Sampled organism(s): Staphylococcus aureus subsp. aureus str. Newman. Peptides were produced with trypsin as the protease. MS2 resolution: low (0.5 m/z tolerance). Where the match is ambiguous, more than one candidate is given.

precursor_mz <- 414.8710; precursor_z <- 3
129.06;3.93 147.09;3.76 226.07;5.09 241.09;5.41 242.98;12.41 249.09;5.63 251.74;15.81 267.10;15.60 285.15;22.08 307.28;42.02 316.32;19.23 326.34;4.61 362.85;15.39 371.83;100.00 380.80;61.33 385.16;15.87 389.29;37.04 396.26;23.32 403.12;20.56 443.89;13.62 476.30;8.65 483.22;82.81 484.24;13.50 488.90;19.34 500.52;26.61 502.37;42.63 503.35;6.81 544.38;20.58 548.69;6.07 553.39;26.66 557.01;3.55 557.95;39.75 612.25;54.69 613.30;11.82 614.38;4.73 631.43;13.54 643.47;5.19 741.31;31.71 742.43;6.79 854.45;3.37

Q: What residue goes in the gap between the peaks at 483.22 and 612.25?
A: The two peaks differ by 129.03; this matches glutamate (E), residue mass 129.04.

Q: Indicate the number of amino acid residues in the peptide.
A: A total of 10 residues.

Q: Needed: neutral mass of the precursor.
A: With 1.00728 as the proton mass, (m/z − 1.00728) × 3 = 1241.591 Da.

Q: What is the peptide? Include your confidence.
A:
- HETDEEINKK	very high, 99%

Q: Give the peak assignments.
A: 147.09: y1, 249.09: b2-H2O, 251.74: y4²⁺, 267.10: b2, 316.32: y5²⁺, 326.34: y8³⁺, 380.80: y6²⁺, 389.29: y3, 483.22: b4, 484.24: b4 isotope, 488.90: y8²⁺, 502.37: y4, 503.35: y4 isotope, 544.38: y9-H2O²⁺, 548.69: b9²⁺, 553.39: y9²⁺, 612.25: b5, 613.30: b5 isotope, 631.43: y5, 741.31: b6, 854.45: b7

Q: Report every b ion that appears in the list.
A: b2, b4, b5, b6, b7 and b9.

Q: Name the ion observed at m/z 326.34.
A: Ion: y8³⁺. m/z: 326.34. Corresponds to the last 8 residues (TDEEINKK), charge 3+.

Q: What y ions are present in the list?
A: y1, y3, y4, y5, y6, y8 and y9.

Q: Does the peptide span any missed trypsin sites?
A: 1, C-terminal to K9.